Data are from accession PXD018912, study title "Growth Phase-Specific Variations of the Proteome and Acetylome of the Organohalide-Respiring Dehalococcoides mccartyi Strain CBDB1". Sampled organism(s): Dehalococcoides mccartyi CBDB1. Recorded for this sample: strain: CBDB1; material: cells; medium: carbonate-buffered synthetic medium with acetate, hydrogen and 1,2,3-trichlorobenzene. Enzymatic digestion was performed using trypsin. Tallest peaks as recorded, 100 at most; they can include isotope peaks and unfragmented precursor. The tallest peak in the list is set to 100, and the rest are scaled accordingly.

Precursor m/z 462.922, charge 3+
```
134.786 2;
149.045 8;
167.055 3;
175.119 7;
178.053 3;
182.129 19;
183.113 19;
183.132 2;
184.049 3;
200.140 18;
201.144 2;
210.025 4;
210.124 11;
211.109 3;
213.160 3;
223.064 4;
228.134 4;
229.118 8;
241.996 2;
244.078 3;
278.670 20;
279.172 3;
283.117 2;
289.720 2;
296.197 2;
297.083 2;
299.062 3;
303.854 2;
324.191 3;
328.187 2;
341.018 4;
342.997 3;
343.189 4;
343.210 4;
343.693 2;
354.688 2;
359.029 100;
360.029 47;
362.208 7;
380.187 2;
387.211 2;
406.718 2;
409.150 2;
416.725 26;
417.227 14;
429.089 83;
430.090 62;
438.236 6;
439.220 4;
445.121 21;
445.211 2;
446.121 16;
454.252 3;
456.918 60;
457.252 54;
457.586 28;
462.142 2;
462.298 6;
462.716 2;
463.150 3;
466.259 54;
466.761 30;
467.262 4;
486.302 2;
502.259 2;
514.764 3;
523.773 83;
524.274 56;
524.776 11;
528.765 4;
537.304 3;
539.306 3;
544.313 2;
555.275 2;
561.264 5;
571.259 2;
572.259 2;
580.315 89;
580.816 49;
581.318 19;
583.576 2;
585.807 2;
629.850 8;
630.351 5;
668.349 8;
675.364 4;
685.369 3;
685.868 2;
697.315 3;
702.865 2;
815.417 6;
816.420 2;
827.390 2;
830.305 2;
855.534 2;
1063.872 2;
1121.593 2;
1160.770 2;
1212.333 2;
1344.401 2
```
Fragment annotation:
175.119: y1
343.210: y3
278.670: y5²⁺
685.369: y6
343.189: y6²⁺
416.725: y7²⁺
466.259: y8²⁺
523.773: y9²⁺
580.315: y10²⁺
387.211: y10³⁺
629.850: y11²⁺
228.134: b2
539.306: y5-NH3
668.349: y6-NH3
815.417: y7-NH3
514.764: y9-H2O²⁺
210.124: b2-H2O
211.109: b2-NH3
324.191: b3-NH3
438.236: b4-H2O
439.220: b4-NH3
537.304: b5-H2O
200.140: a2
456.918: precursor-H2O³⁺
213.160: VI internal
229.118: ID internal
328.187: VID internal
201.144: a2 iso1
279.172: y5²⁺ iso1
343.693: y6²⁺ iso1
417.227: y7²⁺ iso1
457.252: precursor-H2O³⁺ iso1
457.586: precursor-H2O³⁺ iso2
466.761: y8²⁺ iso1
467.262: y8²⁺ iso2
524.274: y9²⁺ iso1
524.776: y9²⁺ iso2
580.816: y10²⁺ iso1
581.318: y10²⁺ iso2
630.351: y11²⁺ iso1
816.420: y7-NH3 iso1
Putative peptide: QVIDVFEGRPAR
Probability: 99%
Alternative assignments: none
PTMs: none; Elemental formula: C61H99N19O18; Intensity explained: 59%; Backbone bonds with an ion: 9 of 11; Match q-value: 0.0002; Species: Dehalococcoides mccartyi; Neutral mass: 1385.744 Da; Residues whose order the peaks leave open: G8-R9, P10-A11